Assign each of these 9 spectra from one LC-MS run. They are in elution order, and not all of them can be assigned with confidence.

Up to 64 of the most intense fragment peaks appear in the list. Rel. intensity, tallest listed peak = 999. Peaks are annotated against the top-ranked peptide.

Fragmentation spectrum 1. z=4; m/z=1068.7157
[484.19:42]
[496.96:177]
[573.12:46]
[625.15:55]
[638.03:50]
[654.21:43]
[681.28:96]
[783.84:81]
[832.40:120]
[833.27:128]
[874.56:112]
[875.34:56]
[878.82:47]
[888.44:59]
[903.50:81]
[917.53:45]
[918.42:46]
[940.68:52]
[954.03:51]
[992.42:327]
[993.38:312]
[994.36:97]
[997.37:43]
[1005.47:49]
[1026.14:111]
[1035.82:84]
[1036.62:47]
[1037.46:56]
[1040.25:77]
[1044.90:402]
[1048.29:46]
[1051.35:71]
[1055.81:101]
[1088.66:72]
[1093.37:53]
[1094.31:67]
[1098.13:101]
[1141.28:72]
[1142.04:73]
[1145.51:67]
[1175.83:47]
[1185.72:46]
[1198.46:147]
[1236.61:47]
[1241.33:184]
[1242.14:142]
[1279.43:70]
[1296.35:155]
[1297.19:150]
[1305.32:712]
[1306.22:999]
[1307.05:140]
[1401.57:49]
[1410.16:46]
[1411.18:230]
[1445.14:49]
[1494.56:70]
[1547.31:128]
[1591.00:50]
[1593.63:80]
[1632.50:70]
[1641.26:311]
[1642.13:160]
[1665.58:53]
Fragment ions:
mz,ion
496.96,y8²⁺
654.21,b4
681.28,y5
783.84,y14²⁺ or y15-H3PO4²⁺
832.40,y15²⁺
917.53,b16²⁺
992.42,y8
1040.25,y19²⁺
1093.37,y9
1141.28,b21²⁺
1241.33,b23²⁺
1279.43,y25-H3PO4²⁺
1296.35,b24-H2O²⁺
1305.32,b24²⁺ or y38³⁺
1410.16,b26²⁺
Ranking: {"[TMT6plex]-EGTHATC[Carbamidomethyl]ASEEGGTESSESGSSLQPLSADSTPDVNQS[Phospho]PR": "likely, 80%", "another sequence or form": "unlikely, 20%"}

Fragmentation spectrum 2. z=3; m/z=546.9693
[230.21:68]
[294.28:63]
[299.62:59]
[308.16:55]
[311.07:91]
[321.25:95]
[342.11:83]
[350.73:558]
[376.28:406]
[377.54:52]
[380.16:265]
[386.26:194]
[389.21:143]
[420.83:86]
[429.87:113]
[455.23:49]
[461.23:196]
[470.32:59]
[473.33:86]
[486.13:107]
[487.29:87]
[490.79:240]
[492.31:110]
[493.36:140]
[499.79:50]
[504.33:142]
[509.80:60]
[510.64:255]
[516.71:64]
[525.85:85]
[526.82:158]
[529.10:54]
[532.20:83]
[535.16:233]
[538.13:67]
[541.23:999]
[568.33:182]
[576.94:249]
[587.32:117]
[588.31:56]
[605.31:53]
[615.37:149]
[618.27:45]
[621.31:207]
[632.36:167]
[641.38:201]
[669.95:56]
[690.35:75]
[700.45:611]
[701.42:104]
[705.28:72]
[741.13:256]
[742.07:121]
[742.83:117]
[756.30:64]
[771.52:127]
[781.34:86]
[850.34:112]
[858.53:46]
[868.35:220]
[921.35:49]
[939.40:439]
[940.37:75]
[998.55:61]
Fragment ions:
mz,ion
294.28,y3²⁺
350.73,y4²⁺
376.28,y1
386.26,y5²⁺
429.87,y6²⁺
461.23,b6-H2O²⁺
470.32,b6²⁺
492.31,b2
504.33,y2
509.80,y7²⁺
526.82,b7²⁺
541.23,parent-H2O³⁺
568.33,b8²⁺
587.32,y3
588.31,y3 iso1
621.31,b3
632.36,b9²⁺
700.45,y4
701.42,y4 iso1
771.52,y5
781.34,b4
858.53,y6
868.35,b5
921.35,b6-H2O
939.40,b6
940.37,b6 iso1
Ranking: {"[TMT6plex]-YVEC[Carbamidomethyl]SALT[Dehydrated]QK[TMT6plex]": "probable, 90%"}
Explained intensity: 57%

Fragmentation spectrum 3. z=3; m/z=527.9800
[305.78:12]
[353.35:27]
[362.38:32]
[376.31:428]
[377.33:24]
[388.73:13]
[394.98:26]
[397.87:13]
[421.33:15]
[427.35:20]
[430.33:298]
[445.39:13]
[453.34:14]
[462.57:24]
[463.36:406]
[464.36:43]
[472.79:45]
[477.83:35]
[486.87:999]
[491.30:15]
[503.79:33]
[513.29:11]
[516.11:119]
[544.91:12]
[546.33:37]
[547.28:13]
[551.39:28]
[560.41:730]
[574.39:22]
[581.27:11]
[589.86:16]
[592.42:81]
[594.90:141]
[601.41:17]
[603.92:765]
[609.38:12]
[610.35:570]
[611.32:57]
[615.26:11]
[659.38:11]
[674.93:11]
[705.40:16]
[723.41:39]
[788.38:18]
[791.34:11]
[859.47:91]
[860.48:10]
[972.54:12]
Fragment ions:
mz,ion
362.38,y4²⁺
376.31,y1
377.33,y1 iso1
394.98,b5²⁺
430.33,b6²⁺
462.57,y6²⁺
463.36,y2
464.36,y2 iso1
477.83,b7-H2O²⁺
486.87,b7²⁺
551.39,b8-H2O²⁺
560.41,b8²⁺ or b3
592.42,y3-H2O
594.90,b9-H2O²⁺
603.92,b9²⁺
610.35,y3
611.32,y3 iso1
723.41,y4
859.47,b6
860.48,b6 iso1
972.54,b7
Ranking: {"K[TMT6plex]SDVEAIFSK[TMT6plex]": "probable, 90%"}
Explained intensity: 90%

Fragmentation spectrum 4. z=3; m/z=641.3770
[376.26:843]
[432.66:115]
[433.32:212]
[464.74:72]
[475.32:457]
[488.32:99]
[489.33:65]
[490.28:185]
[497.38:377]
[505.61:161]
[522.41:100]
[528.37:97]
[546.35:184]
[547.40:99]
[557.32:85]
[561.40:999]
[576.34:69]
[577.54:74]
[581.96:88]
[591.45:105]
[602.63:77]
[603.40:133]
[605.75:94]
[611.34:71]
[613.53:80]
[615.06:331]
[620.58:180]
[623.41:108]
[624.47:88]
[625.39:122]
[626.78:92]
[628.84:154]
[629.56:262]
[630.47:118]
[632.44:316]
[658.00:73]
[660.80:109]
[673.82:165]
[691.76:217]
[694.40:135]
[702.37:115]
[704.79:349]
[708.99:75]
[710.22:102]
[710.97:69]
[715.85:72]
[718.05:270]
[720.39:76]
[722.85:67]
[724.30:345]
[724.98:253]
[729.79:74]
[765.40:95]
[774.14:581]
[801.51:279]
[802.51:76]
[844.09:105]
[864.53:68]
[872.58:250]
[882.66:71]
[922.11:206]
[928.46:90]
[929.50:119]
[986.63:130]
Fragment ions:
mz,ion
376.26,y1
475.32,y2
497.38,b7²⁺
557.32,b3
561.40,b8²⁺
615.06,y8²⁺
694.40,b4
724.30,b10²⁺
774.14,b11²⁺
801.51,y4
802.51,y4 iso1
864.53,b6
929.50,y5
Ranking: {"[TMT6plex]-LTLHGLQ[Deamidated]QYYVK[TMT6plex]": "probable, 95%"}
Explained intensity: 41%

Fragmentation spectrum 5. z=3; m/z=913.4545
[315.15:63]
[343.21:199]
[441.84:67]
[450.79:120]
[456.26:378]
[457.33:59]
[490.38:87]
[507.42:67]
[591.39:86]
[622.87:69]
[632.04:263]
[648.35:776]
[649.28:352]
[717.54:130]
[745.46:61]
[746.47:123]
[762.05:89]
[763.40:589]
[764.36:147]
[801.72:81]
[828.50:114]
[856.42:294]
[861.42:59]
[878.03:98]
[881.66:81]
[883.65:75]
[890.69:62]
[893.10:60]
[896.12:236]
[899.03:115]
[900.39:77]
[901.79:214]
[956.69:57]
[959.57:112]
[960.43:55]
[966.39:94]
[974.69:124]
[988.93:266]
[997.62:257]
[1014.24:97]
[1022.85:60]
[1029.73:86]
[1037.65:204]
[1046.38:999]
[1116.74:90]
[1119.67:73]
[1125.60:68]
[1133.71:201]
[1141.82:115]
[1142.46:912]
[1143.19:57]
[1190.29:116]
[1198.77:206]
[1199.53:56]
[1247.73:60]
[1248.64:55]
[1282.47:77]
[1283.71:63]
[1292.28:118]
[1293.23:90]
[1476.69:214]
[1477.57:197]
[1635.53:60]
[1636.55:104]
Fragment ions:
mz,ion
315.15,a1
343.21,b1
450.79,y7²⁺
456.26,b2
457.33,b2 iso1
490.38,y3
591.39,y4
622.87,y10-H2O²⁺
632.04,y10²⁺
648.35,y5
649.28,y5 iso1
745.46,y6-H2O
746.47,y13²⁺
763.40,y6
764.36,y6 iso1
828.50,b5
890.69,y15²⁺
900.39,y7
959.57,b6
960.43,b6 iso1
988.93,b15²⁺
1029.73,y17²⁺
1046.38,b16²⁺
1119.67,b7
1142.46,y19²⁺
1198.77,y20²⁺
1247.73,b8
1248.64,b8 iso1
1476.69,b11
1477.57,b11 iso1
Ranking: {"[TMT6plex]-IIPQFMC[Carbamidomethyl]QGGDFTNHN[Deamidated]GTGGK[TMT6plex]": "confident, 98%"}
Explained intensity: 65% | From protein: Peptidyl-prolyl cis-trans isomerase E (PPIE, Q9UNP9) | Species: Homo sapiens

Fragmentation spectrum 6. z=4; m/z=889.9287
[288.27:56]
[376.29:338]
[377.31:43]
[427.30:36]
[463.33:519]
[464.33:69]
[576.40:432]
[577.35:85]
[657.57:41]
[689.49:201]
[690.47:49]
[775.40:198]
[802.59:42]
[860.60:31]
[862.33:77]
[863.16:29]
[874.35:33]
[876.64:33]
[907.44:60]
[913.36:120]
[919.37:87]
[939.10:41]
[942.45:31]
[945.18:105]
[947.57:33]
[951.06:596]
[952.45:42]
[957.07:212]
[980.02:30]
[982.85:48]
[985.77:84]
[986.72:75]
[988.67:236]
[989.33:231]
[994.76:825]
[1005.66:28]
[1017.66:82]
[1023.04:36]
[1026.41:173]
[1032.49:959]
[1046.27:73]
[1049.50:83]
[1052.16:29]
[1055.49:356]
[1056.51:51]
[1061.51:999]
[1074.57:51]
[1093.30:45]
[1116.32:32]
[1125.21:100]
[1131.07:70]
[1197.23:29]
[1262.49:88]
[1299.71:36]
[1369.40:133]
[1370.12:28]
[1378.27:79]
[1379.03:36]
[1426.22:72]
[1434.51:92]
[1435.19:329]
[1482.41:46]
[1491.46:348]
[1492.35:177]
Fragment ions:
mz,ion
376.29,y1
377.31,y1 iso1
463.33,y2
464.33,y2 iso1
576.40,y3
577.35,y3 iso1
689.49,y4
690.47,y4 iso1
802.59,y5
980.02,b17-H2O²⁺
989.33,b17²⁺
1017.66,b18²⁺
1074.57,b20²⁺
1093.30,b9
1125.21,b21²⁺
1131.07,y21²⁺
1197.23,b23²⁺
1369.40,b27-H2O²⁺ or b27-NH3²⁺
1378.27,b27²⁺
1434.51,b28²⁺
1491.46,b29²⁺
Ranking: {"EAESC[Carbamidomethyl]DC[Carbamidomethyl]LQGFQLTHSLGGGTGSGM[Oxidation]GTLLISK[TMT6plex]": "likely, 70%", "EAESC[Carbamidomethyl]DC[Carbamidomethyl]LQGFQLTHSLGGGTGSGM[Oxidation]GTLLLSK[TMT6plex]": "unlikely, 15%"}
The I/L forms fit the peaks equally well.

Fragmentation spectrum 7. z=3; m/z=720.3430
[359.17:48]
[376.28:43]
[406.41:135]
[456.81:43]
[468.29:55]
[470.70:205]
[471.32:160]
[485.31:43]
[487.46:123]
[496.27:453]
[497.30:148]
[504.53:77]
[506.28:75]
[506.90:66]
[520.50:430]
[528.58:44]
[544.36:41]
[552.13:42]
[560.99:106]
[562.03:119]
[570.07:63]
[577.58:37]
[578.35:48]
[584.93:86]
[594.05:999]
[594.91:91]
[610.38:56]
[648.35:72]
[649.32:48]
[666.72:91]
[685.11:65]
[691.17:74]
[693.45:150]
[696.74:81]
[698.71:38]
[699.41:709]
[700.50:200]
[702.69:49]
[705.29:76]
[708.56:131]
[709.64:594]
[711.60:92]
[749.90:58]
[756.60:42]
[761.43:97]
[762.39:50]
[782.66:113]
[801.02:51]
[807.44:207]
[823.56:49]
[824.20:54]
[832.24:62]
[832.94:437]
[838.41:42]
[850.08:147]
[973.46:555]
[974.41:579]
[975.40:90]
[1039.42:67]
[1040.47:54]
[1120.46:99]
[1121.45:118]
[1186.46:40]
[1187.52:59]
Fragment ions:
mz,ion
359.17,b1
406.41,b4²⁺
470.70,b5²⁺
485.31,y3
487.46,y7²⁺
496.27,b2
497.30,b2 iso1
520.50,b6²⁺
560.99,y8²⁺
584.93,b7-H2O²⁺
594.05,b7²⁺
610.38,y9²⁺
648.35,y4
756.60,b10²⁺
761.43,y5
762.39,y5 iso1
973.46,y7
1039.42,b6
1040.47,b6 iso1
1120.46,y8
1186.46,b7
Ranking: {"[TMT6plex]-EHPW[Dioxidation]EVM[Oxidation]PDLYFYR": "probable, 85%", "another sequence or form": "unlikely, 15%"}
Explained intensity: 42%

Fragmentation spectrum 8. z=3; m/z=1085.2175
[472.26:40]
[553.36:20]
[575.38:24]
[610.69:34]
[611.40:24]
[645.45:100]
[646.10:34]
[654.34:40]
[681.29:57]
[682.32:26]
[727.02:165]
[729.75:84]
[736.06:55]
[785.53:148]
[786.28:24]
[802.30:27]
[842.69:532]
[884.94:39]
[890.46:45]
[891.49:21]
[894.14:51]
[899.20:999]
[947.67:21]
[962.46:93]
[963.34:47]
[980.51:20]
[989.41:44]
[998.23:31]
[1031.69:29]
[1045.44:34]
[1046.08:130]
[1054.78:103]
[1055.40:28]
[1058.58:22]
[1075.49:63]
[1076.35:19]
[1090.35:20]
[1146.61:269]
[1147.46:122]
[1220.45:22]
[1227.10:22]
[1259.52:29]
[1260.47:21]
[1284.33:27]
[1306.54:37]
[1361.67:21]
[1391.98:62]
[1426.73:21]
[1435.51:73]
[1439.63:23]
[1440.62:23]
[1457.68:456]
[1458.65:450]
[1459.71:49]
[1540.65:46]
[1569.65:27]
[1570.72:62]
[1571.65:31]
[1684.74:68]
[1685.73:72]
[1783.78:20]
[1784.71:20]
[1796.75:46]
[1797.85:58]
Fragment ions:
mz,ion
472.26,y4
553.36,b3
575.38,b8²⁺
645.45,b10-H2O²⁺
654.34,b10²⁺
681.29,b4
682.32,b4 iso1
727.02,b11-H2O²⁺
729.75,y13²⁺
785.53,b12²⁺
802.30,y7
842.69,b13²⁺ or y15²⁺
899.20,b14²⁺
947.67,b15²⁺
962.46,y8
963.34,y8 iso1
998.23,b16²⁺
1054.78,b17²⁺
1075.49,y9
1076.35,y9 iso1
1146.61,y10 or b19²⁺
1220.45,b9
1259.52,y11
1260.47,y11 iso1
1439.63,y13-H2O
1440.62,y13-H2O iso1
1457.68,y13
1458.65,y13 iso1
1569.65,b12
1570.72,y14
1571.65,y14 iso1
1684.74,y15
1685.73,y15 iso1
1783.78,y16
1784.71,y16 iso1
1796.75,b14
1797.85,b14 iso1
Ranking: {"[TMT6plex]-ADHQPLT[Formyl]EASYVNLPTIALC[Carbamidomethyl]NTDSPLR": "likely, 75%", "[TMT6plex]-ADHQPLTEAS[Formyl]YVNLPTIALC[Carbamidomethyl]NTDSPLR": "unlikely, 10%", "another sequence or form": "unlikely, 15%"}
The site of the modification is ambiguous.

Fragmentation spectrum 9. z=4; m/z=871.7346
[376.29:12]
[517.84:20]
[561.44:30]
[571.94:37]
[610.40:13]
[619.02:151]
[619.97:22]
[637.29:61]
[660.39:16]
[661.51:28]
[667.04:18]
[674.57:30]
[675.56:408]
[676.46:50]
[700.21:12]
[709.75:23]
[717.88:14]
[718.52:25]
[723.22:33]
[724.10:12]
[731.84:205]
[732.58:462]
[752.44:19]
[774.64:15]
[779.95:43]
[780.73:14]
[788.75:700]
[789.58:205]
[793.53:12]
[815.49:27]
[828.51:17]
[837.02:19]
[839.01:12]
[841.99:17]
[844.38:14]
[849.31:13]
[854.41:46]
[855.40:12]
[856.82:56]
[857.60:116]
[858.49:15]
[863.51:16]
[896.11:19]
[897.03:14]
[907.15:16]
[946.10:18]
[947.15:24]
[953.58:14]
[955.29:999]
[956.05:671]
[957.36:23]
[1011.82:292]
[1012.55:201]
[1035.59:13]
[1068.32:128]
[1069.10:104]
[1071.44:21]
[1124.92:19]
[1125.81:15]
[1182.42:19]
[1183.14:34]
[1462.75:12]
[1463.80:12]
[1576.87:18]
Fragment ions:
mz,ion
561.44,b9²⁺
571.94,y15³⁺
619.02,b10²⁺
637.29,y17³⁺
661.51,b4-H2O
675.56,b11²⁺
731.84,b12²⁺
788.75,b13²⁺ or y21³⁺
856.82,y15²⁺
955.29,y17²⁺
1011.82,y18²⁺
1068.32,y19²⁺
1071.44,y9
Ranking: {"[TMT6plex]-HIAQLAGNSDLILPVPAFNVIN[Deamidated]GGSHAGNK[TMT6plex]": "possible, 60%", "[TMT6plex]-HIAQLAGNSDLILPVPAFNVINGGSHAGN[Deamidated]K[TMT6plex]": "unlikely, 25%", "another sequence or form": "unlikely, 15%"}
The site of the modification is ambiguous.
From protein: Gamma-enolase (ENO2, P09104) | Species: Homo sapiens

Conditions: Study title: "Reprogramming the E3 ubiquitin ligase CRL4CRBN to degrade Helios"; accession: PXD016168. Material from Homo sapiens was analysed. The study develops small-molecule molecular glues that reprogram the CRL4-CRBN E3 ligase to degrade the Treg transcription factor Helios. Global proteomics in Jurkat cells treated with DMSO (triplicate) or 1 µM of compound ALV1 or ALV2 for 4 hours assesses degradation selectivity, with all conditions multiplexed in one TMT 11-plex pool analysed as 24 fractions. The sample: run type: fraction series; strain: Jurkat; material: cells; health: T-cell acute lymphoblastic leukemia cell line; time: 4 hours; tmt channels: vehicle (DMSO) x3, ALV1 1 µM, ALV2 1 µM; fraction: 1. Protease for the digest: trypsin. Which instrument and fragmentation? Orbitrap Fusion Lumos and CID. MS2 resolution: low (0.5 m/z tolerance).